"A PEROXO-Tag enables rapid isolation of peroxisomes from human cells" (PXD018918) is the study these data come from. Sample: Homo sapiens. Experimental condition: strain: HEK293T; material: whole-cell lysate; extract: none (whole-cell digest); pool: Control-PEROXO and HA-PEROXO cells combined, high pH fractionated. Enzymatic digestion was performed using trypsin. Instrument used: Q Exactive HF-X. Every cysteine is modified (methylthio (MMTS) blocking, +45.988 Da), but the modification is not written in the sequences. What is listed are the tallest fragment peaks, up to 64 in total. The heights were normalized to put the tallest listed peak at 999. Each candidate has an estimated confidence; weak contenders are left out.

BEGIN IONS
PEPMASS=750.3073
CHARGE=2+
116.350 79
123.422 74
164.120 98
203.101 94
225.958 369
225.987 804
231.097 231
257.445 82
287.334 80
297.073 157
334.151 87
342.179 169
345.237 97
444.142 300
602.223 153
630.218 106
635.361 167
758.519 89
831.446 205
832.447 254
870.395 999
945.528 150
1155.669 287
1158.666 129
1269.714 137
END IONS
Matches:
* FCFWPDSPSPDR (strong, 90%)
Calculated monoisotopic mass: 1498.6010 Da; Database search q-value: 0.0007; Source protein: Zinc finger C3HC-type protein 1 (ZC3HC1, Q86WB0); Location: 155-166; Precursor neutral mass: 1498.600 Da; Order taken from the database: F1-C2, P5-R12
Fragment ions:
ion	m/z
b2	297.07
b3	444.14
a4	602.22
b4	630.22
y8	870.40